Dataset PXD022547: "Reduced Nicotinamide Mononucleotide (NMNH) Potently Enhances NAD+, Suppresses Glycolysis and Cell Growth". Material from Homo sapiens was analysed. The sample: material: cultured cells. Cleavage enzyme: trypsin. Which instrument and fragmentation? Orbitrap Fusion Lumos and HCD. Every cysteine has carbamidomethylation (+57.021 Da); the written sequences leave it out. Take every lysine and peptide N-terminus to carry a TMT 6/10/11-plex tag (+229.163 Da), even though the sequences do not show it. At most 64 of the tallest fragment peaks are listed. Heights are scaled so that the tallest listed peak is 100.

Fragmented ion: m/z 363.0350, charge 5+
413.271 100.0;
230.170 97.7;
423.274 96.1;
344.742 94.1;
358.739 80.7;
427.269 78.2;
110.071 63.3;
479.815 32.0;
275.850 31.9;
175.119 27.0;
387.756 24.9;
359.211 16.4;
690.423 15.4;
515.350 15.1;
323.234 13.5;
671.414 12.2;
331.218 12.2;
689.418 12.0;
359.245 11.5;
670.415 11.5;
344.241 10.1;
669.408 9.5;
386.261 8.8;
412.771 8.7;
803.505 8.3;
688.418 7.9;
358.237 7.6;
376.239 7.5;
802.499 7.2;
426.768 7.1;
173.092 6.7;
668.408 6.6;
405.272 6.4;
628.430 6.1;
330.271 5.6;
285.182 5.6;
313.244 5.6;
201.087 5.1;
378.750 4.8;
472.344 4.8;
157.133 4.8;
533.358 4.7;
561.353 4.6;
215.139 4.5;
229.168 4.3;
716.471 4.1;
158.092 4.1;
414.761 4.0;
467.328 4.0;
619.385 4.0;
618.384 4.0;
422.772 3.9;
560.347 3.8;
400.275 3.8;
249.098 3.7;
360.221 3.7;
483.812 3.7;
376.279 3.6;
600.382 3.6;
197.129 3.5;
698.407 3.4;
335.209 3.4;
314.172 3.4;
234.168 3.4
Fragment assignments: [(175.119, "y1+"), (323.234, "y3++"), (387.756, "y4++"), (423.274, "y5++"), (479.815, "y6++"), (359.211, "b1+"), (716.471, "b2+"), (358.739, "b2++"), (427.269, "b3++"), (285.182, "b3+++"), (483.812, "b4++"), (158.092, "y1-NH3+"), (515.350, "y2-NH3+"), (628.430, "y3-NH3+"), (378.750, "y4-H2O++"), (414.761, "y5-NH3++"), (331.218, "a1+"), (173.092, "AE-CO internal"), (201.087, "AE internal"), (314.172, "LAE internal"), (110.071, "immonium H"), (230.170, "tag ion")]
Interpretation: EKHLAEIKR
Conf.: 0.99
Modified residues: only the fixed ones
Calculated monoisotopic mass: 1810.1397 Da
Mass error: -0.6 ppm
Share of listed intensity explained: 56%
Cleavages seen: 7 of 8
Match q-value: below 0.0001
Source protein: Tumor protein D52 (TPD52, P55327)
Protein positions: 101-109
Organism: Homo sapiens
Residues whose order the peaks leave open: I7-K8